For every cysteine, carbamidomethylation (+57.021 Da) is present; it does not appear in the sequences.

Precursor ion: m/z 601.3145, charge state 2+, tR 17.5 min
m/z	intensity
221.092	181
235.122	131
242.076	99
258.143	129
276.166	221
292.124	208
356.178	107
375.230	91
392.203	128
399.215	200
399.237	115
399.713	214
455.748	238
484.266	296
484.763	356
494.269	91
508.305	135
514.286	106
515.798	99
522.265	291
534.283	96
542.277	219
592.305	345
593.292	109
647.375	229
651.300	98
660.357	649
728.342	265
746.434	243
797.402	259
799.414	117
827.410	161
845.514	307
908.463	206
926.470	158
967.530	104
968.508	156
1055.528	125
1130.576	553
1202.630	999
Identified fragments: 375.230 [y3 +VEK] | 660.357 [y6 +GEV] | 797.402 [y7 +H] | 399.215 [y7++] | 455.748 [y8++ +L] | 967.530 [y9 +G] | 484.266 [y9++] | 1130.576 [y10 +Y] | 292.124 [b3 +AYG] | 542.277 [b5 +LH] | 728.342 [b7 +GE] | 827.410 [b8 +V] | 926.470 [b9 +V] | 1055.528 [b10 +E] | 258.143 [y2-H2O] | 908.463 [b9-H2O] | 799.414 [a8] | 592.305 [parent-H2O++] | 221.092 [internal-YG] | 484.763 [y9++ 13C]
First choice: AYGLHGEVVEK
Match probability: 0.99
Chemical formula: C54H84N14O17 | Theoretical neutral mass: 1200.6139 Da | Precursor mass error: +0.5 ppm | From protein: Hypothetical acetolactate synthase, large subunit (BruAb2_0288, Q579G2) | Position in protein: 504-514 | Taxon: Brucella abortus | Neutral mass: 1200.614 Da

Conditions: Source species: Brucella abortus. The sample: material: cell lysate; extract: Strep-tag affinity pull-down of MpcA (MagStrep XT beads). Enzyme used for proteolysis: trypsin. Acquired on timsTOF Pro.